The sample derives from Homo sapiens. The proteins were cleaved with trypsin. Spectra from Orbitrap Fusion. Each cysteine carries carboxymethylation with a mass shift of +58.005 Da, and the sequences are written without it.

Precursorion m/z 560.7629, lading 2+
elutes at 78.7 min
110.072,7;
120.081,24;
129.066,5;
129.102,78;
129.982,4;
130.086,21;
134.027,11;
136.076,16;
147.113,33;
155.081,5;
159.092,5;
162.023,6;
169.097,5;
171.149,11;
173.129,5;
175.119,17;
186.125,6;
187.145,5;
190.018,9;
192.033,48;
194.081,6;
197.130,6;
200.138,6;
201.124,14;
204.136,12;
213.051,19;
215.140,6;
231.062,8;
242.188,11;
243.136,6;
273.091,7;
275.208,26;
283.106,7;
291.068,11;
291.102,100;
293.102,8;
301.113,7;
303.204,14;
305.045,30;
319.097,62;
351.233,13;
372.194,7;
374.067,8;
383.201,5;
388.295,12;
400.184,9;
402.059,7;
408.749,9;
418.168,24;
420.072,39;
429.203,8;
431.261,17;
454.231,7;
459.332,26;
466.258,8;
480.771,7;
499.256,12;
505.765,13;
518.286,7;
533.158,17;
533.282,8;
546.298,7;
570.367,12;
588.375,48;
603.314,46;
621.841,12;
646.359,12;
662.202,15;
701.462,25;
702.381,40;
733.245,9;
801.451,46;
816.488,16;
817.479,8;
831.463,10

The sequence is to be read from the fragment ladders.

From precursor m/z 560.7629 and charge 2+, the neutral mass comes to 1119.511 Da.

Beginning at water plus a proton (19.018), read the y ions from the C-terminus:
y1 147.113: +128.095 = K
y2 275.208: +128.095 = K
y3 388.295: +113.087 = L/I
y4 459.332: +71.037 = A
y5 588.375: +129.043 = E
y6 701.462: +113.087 = L/I
y7 816.488: +115.026 = D
Beyond the last y ion, up to the whole peptide (MH+): 304.03 = a gap (residues unknown)

b series read N-terminus first; origin at a proton (1.007):
b1 190.018: +189.011 = C(+58.01) with the terminal +27.99
b2 305.045: +115.027 = D
b3 420.072: +115.027 = D
b4 533.158: +113.086 = L/I
b5 662.202: +129.044 = E
b6 733.245: +71.043 = A
Last b -> MH+ - H2O (whole peptide): 369.26 = a gap (residues unknown)

Matched peptide: [Formyl]-CDDLEALKK. Calculated mass: 1119.512 Da. Telling L from I takes more than these masses.

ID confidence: fairly confident
Fragment annotation:
129.102,y1-H2O
588.375,y5
420.072,b3
147.113,y1
305.045,b2
275.208,y2
459.332,y4
701.462,y6
130.086,y1-NH3
533.158,b4
816.488,y7
662.202,b5
351.233,y6++
388.295,y3
570.367,y5-H2O
190.018,b1
408.749,y7++
733.245,b6
429.203,int(DLEA)
466.258,y8++
402.059,b3-H2O
162.023,a1